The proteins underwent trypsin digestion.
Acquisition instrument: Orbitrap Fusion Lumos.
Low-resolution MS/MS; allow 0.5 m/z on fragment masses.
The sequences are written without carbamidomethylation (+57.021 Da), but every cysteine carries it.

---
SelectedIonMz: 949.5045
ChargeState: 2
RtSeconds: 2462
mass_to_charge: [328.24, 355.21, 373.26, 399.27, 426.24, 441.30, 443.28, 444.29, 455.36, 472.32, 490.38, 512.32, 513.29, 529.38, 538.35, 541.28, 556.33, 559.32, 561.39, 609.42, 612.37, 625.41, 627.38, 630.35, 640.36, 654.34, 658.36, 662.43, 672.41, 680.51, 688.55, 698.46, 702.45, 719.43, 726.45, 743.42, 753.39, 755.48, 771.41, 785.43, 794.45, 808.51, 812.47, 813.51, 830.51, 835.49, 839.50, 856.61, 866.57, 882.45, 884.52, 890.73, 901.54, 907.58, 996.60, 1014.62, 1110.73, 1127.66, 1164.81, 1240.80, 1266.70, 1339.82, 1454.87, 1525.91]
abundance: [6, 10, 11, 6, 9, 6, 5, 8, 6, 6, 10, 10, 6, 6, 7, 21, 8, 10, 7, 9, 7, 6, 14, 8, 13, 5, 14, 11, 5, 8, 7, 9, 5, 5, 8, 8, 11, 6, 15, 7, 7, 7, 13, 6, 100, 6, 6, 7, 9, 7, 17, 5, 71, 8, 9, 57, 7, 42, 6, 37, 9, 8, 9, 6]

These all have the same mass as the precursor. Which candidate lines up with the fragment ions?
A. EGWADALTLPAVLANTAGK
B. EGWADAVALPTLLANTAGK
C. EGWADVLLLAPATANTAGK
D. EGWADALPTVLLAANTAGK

Candidate C. Count of matched b and y ions: 12 for A, 11 for B, 18 for C and 14 for D.

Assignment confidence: 99%
Interpreted peaks: 490.38 is y5 | 561.39 is y6 | 662.43 is y7 | 830.51 is y9 | 901.54 is y10 | 1014.62 is y11 | 1127.66 is y12 | 1240.80 is y13 | 1339.82 is y14 | 1454.87 is y15 | 1525.91 is y16 | 373.26 is b3 | 444.29 is b4 | 559.32 is b5 | 658.36 is b6 | 771.41 is b7 | 884.52 is b8 | 472.32 is y5-H2O | 812.47 is y9-H2O | 996.60 is y11-H2O | 1110.73 is y12-NH3 | 355.21 is b3-H2O | 426.24 is b4-H2O | 541.28 is b5-H2O | 640.36 is b6-H2O | 753.39 is b7-H2O | 866.57 is b8-H2O | 630.35 is a6 | 743.42 is a7